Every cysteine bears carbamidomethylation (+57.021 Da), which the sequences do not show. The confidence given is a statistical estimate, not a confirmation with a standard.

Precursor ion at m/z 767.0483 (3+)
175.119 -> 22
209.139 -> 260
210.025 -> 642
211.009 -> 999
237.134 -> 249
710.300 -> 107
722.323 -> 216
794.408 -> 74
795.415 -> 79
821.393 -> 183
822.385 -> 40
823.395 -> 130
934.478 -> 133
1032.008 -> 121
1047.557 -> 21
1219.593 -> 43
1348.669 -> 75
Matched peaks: y1 175.119, y7 722.323, y8 821.393, y9 934.478, y10 1047.557, y15++ 795.415, y20++ 1032.008, b2 237.134, b8 823.395, a2 209.139
Proposed peptide: HVADTADIKEGDLLVSSGMGQR
Match confidence: 0.90
Other candidates: none close
Elemental formula: C95H159N29O35S; Monoisotopic mass: 2298.1274 Da; Error: -1.9 ppm; Share of listed intensity explained: 42%; Bond coverage: 8 of 21; From protein: Cell shape-determining protein MreC (mreC, Q88PB6); Position in protein: 189-210; Observed mass: 2298.123 Da; Residues whose order the peaks leave open: H1-V2, A3-D7, K9-D12, S16-Q21

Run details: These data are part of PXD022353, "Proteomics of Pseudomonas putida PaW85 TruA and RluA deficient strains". Species: Pseudomonas putida KT2440. The sample: strain: PaW85 (KT2440 isogenic); material: whole cells; genotype: truA deletion; medium: M9 glucose + casamino acids; time: mid-log phase. Proteolysis: trypsin. MS/MS acquired on LTQ Orbitrap XL.